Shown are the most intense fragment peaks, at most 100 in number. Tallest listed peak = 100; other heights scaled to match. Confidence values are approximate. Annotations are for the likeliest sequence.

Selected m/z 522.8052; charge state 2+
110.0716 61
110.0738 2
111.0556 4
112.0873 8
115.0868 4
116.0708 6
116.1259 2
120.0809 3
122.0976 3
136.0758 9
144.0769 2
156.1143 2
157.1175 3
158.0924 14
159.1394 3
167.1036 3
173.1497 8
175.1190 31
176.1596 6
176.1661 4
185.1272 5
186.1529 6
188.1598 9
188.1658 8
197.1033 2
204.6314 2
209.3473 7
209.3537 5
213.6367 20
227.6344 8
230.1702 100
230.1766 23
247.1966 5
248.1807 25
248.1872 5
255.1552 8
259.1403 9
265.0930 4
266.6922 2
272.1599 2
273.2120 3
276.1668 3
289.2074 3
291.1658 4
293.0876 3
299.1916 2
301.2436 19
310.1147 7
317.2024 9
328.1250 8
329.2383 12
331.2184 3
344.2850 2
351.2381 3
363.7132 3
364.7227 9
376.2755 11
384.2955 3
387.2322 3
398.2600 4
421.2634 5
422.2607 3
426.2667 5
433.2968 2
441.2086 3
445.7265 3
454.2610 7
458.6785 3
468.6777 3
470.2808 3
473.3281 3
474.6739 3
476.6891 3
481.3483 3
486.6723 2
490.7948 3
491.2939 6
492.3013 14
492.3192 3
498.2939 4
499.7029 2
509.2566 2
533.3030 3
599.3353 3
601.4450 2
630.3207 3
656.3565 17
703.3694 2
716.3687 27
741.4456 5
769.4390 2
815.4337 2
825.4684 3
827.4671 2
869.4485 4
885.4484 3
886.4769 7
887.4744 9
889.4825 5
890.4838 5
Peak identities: 230.1702 tag ion; 175.1190 y1; 716.3687 y7; 301.2436 a1; 656.3565 b5; 158.0924 y1-17; 329.2383 b1; 259.1403 y2-17; 112.0873 immonium R-17; 741.4456 a6; 398.2600 b2; 630.3207 y6-17; 276.1668 y2; 533.3030 y5; 599.3353 b4; 769.4390 b6
Likeliest peptide: [TMT6plex]-VS[Dehydrated]NSGITR
P(correct): 0.90
Elemental formula: C41[13C]4H78N13[15N]O14; Error: +3.1 ppm; Explained intensity: 35%; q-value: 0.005; Taxon: Homo sapiens; Neutral mass: 1043.596 Da; Order taken from the database: none

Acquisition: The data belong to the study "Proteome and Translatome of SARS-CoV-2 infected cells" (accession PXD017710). The sample under study is from Homo sapiens. The sample: run type: fraction series; material: cells; fraction: 8. Proteolysis was carried out with trypsin. Spectra were acquired by HCD fragmentation; the instrument was Q Exactive HF.